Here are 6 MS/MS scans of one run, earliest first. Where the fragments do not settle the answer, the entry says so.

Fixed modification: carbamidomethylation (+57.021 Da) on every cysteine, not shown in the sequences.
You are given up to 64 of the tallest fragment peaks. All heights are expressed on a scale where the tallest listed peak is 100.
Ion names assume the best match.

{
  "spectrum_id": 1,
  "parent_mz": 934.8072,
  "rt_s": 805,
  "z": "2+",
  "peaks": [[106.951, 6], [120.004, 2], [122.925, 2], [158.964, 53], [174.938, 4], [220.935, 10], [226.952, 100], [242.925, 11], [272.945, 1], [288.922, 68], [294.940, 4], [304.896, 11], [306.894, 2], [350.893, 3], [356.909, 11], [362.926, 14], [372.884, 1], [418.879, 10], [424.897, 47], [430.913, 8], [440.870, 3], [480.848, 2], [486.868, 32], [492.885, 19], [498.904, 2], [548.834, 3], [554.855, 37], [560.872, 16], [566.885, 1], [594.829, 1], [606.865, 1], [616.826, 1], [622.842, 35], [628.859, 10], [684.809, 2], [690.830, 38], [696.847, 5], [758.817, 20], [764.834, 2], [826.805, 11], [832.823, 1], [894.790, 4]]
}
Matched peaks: none made
Potential peptides: unidentified

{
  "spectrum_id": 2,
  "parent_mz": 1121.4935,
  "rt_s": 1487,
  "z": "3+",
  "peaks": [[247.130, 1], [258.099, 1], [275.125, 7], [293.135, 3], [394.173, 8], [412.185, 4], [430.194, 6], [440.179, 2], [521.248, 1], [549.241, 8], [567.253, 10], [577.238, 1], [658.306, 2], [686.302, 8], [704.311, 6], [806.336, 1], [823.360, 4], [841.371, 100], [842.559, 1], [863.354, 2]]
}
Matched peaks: none made
Potential peptides: not identified

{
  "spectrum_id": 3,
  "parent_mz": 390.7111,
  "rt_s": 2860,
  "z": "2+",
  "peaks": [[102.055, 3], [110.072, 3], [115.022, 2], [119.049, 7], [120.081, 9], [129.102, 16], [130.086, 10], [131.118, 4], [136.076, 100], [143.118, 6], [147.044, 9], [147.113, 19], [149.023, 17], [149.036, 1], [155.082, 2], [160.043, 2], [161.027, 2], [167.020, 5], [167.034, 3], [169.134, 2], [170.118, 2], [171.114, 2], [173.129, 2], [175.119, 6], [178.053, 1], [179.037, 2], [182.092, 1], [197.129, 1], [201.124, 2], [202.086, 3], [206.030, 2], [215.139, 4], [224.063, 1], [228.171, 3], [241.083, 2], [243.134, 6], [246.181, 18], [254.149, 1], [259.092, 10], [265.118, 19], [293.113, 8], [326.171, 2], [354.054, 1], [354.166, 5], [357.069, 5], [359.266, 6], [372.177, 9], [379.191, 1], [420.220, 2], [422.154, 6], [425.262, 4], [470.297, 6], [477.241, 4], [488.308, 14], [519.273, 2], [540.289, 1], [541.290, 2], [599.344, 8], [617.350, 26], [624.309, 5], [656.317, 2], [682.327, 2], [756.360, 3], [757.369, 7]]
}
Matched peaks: none made
Potential peptides: unassigned

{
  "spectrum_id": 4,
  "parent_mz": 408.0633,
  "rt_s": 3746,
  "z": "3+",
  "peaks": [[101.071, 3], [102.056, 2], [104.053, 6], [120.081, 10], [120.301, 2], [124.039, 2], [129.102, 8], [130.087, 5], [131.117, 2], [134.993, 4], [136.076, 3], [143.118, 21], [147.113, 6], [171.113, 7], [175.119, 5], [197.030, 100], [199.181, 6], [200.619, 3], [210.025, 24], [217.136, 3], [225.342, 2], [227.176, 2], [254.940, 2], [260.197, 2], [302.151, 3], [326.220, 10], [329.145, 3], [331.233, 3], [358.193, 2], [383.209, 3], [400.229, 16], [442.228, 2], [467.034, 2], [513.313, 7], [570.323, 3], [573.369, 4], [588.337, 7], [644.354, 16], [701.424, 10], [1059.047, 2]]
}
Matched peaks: none made
Potential peptides: no peptide assigned

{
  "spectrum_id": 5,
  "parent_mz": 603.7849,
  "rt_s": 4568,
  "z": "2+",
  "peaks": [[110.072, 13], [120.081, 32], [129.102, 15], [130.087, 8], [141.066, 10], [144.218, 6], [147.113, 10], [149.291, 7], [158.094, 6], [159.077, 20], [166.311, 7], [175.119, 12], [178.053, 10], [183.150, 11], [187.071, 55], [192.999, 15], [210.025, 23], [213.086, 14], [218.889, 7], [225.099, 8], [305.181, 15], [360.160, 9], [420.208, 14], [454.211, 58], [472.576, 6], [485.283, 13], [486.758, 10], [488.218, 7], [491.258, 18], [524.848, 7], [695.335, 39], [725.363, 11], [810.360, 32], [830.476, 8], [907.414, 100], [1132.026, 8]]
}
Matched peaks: {"147.113": "y1", "305.181": "y3", "420.208": "y4", "695.335": "y6", "810.360": "y7", "907.414": "y8", "454.211": "y8++", "187.071": "b2", "129.102": "y1-H2O", "130.087": "y1-NH3", "159.077": "a2", "213.086": "int PD", "120.081": "imm. F"}
Potential peptides:
#1 GELPDFQDGTK (99%)
Mods: none
Formula: C52H79N13O20
Monoisotopic mass: 1205.5564 Da
Share of listed intensity explained: 64%
Stretches of unproven order: G1-E2, F6-Q7, G9-T10

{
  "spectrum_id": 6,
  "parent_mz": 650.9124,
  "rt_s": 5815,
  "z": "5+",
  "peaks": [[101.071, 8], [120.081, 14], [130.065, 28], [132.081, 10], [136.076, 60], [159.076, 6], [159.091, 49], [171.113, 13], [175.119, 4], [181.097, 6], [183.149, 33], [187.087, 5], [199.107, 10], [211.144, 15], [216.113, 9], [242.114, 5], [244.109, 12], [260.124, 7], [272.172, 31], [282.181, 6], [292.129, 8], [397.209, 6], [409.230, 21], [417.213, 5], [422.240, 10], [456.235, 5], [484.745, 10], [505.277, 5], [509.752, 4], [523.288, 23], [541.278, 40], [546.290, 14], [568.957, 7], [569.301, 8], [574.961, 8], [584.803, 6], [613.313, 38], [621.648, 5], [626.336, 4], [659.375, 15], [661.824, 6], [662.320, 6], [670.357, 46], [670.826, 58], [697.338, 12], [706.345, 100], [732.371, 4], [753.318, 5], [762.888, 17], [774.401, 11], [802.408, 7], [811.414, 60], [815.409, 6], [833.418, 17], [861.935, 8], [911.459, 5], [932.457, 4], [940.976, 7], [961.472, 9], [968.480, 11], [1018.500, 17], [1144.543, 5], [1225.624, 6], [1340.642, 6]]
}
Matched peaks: none made
Potential peptides: not identified

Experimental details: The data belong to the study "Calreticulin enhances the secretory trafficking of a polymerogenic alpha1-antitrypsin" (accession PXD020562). In terms of species, the sample is from Homo sapiens. Experimental condition: strain: Huh7.5; material: hepatoma cells; treatment: transfected with eYFP-ATZ; extract: GFP-Trap pull-down of eYFP-ATZ. Peptides were produced with trypsin as the protease. Frag. method: HCD.